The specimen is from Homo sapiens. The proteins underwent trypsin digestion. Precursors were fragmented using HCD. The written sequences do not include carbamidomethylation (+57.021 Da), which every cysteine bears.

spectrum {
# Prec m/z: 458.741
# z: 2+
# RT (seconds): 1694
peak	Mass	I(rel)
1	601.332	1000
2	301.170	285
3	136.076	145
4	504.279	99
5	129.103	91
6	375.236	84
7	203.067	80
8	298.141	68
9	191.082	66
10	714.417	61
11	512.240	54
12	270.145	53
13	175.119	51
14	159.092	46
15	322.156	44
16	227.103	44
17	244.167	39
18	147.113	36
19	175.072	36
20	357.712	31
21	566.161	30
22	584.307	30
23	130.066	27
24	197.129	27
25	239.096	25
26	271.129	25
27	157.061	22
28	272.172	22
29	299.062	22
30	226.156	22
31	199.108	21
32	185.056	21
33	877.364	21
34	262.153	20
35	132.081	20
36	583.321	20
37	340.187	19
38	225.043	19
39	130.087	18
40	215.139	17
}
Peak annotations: y1 175.119; y2 262.153; y3 375.236; y4 504.279; y5 601.332; y5(2+) 301.170; y6 714.417; y6(2+) 357.712; b2 203.067; y5-H2O 583.321; y5-NH3 584.307; b2-H2O 185.056; b3-H2O 298.141; a2 175.072; PE-CO internal 199.108; PE internal 227.103; LPE internal 340.187
Putative IDs:
#1 N[+0.9840]SLPELSR (very high, 99%)
Calculated mass: 915.4662 Da | Share of listed intensity explained: 69% | Cleavages seen: 6 of 7 | Protein: Cysteine and histidine-rich domain-containing protein 1 (CHORDC1, Q9UHD1) | Species: Homo sapiens